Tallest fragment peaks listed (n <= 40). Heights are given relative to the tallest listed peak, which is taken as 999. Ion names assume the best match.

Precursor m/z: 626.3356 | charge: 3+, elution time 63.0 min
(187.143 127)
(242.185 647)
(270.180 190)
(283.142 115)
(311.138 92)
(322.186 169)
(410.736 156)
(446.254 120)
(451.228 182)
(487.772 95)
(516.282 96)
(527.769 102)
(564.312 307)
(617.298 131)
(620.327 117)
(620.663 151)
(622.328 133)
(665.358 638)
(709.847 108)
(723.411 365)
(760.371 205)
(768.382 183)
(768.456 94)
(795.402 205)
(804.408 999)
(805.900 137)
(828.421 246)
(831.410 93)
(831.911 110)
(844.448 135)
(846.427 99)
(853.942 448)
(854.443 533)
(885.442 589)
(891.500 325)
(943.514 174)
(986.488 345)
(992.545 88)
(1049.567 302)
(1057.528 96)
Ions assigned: a2 at 242.19, b2 at 270.18, y2 at 322.19, b7^2+ at 410.74, b8^2+ at 446.25, y3 at 451.23, b9-18^2+ at 487.77, b10-18^2+ at 516.28, y4 at 564.31, p-18^3+ at 620.33, p-18^3+ iso1 at 620.66, y5 at 665.36, b6 at 723.41, y13-17^2+ at 760.37, y14-18^2+ at 795.40, y14^2+ at 804.41, y6 at 828.42, y15^2+ at 853.94, y15^2+ iso1 at 854.44, y7 at 885.44, b8 at 891.50, y8 at 986.49, b9 at 992.55, b10 at 1049.57, y9 at 1057.53
Proposed peptide: (cam)-LVARPEPATGYTLEFR 0.80; else anything else 0.20
Precursor neutral mass: 1875.985 Da

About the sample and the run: Sampled organism(s): Homo sapiens. Peptides were produced with trypsin as the protease. Instrument: Orbitrap Fusion Lumos, HCD.